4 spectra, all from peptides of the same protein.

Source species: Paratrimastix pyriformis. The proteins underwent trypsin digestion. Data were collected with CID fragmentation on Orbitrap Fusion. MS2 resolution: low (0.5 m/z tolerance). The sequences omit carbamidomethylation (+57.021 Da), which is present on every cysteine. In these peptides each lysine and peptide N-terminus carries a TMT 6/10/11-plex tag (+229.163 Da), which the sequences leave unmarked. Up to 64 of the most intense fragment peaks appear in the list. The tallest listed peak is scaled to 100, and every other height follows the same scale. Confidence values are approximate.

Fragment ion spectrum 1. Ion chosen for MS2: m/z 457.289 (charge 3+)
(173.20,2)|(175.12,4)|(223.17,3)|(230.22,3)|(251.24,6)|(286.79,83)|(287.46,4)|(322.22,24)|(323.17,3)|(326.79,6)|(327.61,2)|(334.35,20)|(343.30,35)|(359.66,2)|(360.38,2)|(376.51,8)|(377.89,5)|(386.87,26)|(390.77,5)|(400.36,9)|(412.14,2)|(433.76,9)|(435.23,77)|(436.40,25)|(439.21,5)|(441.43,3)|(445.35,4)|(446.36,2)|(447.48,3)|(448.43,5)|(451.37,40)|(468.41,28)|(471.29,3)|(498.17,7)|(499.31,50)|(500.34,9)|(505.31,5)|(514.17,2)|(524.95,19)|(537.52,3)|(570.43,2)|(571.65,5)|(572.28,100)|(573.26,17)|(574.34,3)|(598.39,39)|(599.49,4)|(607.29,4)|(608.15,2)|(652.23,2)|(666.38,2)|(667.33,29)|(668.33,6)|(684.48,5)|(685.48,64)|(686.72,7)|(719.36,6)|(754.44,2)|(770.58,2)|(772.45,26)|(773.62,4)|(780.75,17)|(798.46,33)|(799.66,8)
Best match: IGVVSIHLFR
Confidence: 0.99
Peaks accounted for: 175.12 = y1, 286.79 = y4²⁺, 322.22 = y2, 334.35 = b5-H2O²⁺ or y5-H2O²⁺, 386.87 = y6²⁺, 390.77 = b6-H2O²⁺, 400.36 = b2, 435.23 = y3, 451.37 = precursor-H2O³⁺, 468.41 = b7²⁺, 471.29 = a3, 499.31 = b3, 500.34 = b3 M+1, 524.95 = b8²⁺, 572.28 = y4, 573.26 = y4 M+1, 598.39 = b4 or b9²⁺, 685.48 = b5 or y5, 772.45 = y6, 773.62 = y6 M+1, 798.46 = b6

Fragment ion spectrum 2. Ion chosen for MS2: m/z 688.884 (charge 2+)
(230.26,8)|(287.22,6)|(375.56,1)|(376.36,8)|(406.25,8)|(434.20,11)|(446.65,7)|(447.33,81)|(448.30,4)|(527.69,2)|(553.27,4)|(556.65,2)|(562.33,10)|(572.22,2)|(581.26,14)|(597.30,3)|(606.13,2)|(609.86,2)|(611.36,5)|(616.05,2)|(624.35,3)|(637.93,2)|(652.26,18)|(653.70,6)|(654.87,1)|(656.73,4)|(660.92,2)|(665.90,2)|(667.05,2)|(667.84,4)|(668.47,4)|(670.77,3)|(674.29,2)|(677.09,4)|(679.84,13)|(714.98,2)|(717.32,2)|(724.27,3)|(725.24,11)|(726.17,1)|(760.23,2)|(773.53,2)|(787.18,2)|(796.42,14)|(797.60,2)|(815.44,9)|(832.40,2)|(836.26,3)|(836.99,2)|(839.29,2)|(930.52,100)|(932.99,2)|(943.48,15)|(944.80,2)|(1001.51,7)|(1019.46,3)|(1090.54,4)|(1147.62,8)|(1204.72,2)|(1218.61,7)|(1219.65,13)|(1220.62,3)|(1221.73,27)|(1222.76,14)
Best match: GFFAYDAK
Confidence: 0.99
Peaks accounted for: 287.22 = b1, 376.36 = y1, 406.25 = a2, 434.20 = b2, 447.33 = y2, 448.30 = y2 M+1, 553.27 = a3, 562.33 = y3, 581.26 = b3, 624.35 = a4, 652.26 = b4, 679.84 = precursor-H2O²⁺, 725.24 = y4, 726.17 = y4 M+1, 796.42 = y5, 797.60 = y5 M+1, 815.44 = b5, 930.52 = b6, 943.48 = y6, 1001.51 = b7, 1090.54 = y7

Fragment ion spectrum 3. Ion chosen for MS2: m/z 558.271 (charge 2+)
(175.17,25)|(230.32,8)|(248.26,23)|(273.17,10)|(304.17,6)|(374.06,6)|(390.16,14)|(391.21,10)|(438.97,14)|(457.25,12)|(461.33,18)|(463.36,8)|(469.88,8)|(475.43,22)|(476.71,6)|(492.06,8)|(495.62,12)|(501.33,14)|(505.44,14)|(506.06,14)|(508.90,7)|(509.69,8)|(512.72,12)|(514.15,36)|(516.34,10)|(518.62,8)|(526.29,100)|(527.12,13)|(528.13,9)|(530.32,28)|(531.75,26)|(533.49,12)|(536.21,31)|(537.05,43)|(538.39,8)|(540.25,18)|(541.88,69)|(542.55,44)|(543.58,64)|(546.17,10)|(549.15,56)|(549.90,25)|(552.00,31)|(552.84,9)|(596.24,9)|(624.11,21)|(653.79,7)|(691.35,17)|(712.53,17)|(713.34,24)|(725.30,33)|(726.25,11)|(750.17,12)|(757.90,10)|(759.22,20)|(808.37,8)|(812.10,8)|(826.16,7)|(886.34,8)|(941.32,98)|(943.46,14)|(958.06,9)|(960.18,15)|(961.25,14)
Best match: CAYTTDR
Confidence: 0.98
Peaks accounted for: 175.17 = y1, 273.17 = y2-NH3, 374.06 = y3-NH3, 390.16 = b1, 461.33 = b2, 492.06 = y4, 549.15 = precursor-H2O²⁺, 596.24 = a3, 624.11 = b3, 725.30 = b4, 808.37 = b5-H2O, 826.16 = b5, 941.32 = b6

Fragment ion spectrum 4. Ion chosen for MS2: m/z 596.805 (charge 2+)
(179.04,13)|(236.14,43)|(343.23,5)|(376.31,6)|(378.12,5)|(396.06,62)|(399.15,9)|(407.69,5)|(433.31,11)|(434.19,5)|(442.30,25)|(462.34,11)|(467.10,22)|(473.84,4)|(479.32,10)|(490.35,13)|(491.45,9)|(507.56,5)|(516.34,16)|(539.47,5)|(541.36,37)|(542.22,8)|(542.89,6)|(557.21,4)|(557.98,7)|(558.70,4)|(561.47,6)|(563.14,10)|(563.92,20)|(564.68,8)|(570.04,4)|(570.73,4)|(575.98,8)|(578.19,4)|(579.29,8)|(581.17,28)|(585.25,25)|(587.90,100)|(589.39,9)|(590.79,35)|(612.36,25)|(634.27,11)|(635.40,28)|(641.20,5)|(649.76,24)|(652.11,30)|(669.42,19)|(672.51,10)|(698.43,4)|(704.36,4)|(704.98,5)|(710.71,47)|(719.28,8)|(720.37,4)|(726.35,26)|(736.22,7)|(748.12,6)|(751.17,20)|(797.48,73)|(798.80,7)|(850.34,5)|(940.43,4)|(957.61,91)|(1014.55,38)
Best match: LVVANACGC
Confidence: 0.99
Peaks accounted for: 179.04 = y1, 236.14 = y2, 343.23 = b1, 378.12 = y3-H2O, 396.06 = y3, 442.30 = b2, 467.10 = y4, 541.36 = b3, 542.22 = b3 M+1, 563.14 = y5-H2O, 581.17 = y5, 587.90 = precursor-H2O²⁺, 612.36 = b4, 652.11 = y6, 698.43 = a5, 726.35 = b5, 751.17 = y7, 797.48 = b6, 850.34 = y8, 940.43 = b7-NH3, 957.61 = b7, 1014.55 = b8

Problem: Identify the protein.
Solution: Pyruvate:ferredoxin oxidoreductase (PAPYR_12211, A0ABQ8U3W5).